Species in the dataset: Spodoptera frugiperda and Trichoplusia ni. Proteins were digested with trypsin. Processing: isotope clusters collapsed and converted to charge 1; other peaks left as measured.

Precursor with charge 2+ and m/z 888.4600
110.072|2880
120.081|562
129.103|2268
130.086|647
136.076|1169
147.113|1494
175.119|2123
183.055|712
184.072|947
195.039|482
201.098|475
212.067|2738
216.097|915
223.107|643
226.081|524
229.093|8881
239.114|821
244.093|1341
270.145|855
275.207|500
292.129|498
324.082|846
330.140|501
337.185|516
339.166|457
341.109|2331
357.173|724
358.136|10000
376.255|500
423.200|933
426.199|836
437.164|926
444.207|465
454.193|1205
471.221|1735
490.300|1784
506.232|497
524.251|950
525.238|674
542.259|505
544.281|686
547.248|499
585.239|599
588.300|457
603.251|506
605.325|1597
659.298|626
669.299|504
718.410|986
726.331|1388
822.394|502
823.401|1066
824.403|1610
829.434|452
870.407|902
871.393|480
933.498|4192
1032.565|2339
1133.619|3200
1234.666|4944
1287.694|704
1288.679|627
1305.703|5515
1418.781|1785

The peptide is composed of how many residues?
16 residues long.

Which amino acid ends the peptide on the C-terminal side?
Lysine (K)

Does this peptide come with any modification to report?
No.

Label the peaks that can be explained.
147.113,y1
275.207,y2
376.255,y3
490.300,y4
605.325,y5
718.410,y6
933.498,y8
1032.565,y9
1133.619,y10
1234.666,y11
1305.703,y12
1418.781,y13
229.093,b2
358.136,b3
471.221,b4
542.259,b5
129.103,y1-18
130.086,y1-17
588.300,y5-17
829.434,y7-17
1287.694,y12-18
1288.679,y12-17
212.067,b2-17
341.109,b3-17
454.193,b4-17
524.251,b5-18
201.098,a2
330.140,a3
216.097,int(SQ)
226.081,int(NE-18)
244.093,int(NE)
444.207,int(SQLD)

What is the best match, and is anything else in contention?
NNELATTVSQLDNTKK (99%)